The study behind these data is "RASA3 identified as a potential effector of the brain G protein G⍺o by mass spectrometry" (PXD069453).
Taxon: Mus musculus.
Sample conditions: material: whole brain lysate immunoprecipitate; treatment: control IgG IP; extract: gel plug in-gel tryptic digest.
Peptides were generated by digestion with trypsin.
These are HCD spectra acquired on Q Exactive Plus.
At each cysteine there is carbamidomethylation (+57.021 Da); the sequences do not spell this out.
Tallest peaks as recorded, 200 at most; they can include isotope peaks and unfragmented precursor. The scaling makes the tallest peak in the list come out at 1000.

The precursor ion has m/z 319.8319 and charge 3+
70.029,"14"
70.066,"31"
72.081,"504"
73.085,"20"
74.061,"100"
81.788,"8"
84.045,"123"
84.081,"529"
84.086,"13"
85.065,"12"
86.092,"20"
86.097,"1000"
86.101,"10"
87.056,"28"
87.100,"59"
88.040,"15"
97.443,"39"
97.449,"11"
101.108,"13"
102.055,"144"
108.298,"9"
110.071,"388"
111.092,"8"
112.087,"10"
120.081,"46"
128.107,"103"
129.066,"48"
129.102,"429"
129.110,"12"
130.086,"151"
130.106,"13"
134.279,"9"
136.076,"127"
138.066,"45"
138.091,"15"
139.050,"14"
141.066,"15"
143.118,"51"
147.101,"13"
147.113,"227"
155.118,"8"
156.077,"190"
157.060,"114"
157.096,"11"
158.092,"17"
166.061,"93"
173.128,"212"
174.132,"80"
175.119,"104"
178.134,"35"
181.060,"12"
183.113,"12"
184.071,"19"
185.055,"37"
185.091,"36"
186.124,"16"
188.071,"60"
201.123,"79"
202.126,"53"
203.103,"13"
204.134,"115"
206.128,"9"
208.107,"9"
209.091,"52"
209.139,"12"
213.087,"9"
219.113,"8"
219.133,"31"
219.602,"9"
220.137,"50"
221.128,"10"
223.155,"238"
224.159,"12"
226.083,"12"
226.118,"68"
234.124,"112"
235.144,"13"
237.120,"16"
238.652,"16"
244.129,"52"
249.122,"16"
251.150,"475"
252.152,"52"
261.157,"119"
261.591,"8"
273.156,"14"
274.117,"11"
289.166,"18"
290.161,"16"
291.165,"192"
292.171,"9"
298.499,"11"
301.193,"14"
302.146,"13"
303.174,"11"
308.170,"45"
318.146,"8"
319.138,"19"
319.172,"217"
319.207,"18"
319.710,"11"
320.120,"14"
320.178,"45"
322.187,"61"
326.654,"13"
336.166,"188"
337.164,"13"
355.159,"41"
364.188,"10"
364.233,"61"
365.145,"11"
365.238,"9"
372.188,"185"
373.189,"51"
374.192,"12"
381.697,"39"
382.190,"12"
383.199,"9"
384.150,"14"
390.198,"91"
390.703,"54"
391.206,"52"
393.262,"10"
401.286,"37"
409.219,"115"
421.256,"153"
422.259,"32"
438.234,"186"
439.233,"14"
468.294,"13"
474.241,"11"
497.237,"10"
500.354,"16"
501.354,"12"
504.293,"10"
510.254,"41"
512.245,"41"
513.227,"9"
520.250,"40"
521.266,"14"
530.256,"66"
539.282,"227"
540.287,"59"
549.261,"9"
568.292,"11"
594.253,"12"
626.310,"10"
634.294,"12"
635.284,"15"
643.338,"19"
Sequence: LHIGM(ox)ENK, 99%
Mods: oxidation on M5 | Elemental formula: C40H68N12O13S | Theoretical neutral mass: 956.4750 Da | Error: -1.1 ppm | Intensity explained: 50% | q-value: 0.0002 | Organism: Mus musculus | Precursor neutral mass: 956.474 Da | Residues whose order the peaks leave open: L1-H2
Peak annotations:
147.113 y1
74.061 y1++
261.157 y2
390.198 y3
594.253 y5
251.150 b2
364.233 b3
421.256 b4
568.292 b5
129.102 y1-H2O
130.086 y1-NH3
244.129 y2-NH3
372.188 y3-H2O
530.256 y5-CH4SO
643.338 y6-CH4SO
504.293 b5-CH4SO
223.155 a2
393.262 a4
298.499 precursor-CH4SO+++
308.170 HIG internal
318.146 IGM(ox) internal
84.045 imm. E-H2O
84.081 imm. K-NH3
86.097 imm. L/I
87.056 imm. N
101.108 imm. K
102.055 imm. E
110.071 imm. H
87.100 imm. L/I 13C
130.106 y1-H2O 13C
224.159 a2 13C
252.152 b2 13C
365.238 b3 13C
373.189 y3-H2O 13C
374.192 y3-H2O 13C2
391.206 y3 13C
422.259 b4 13C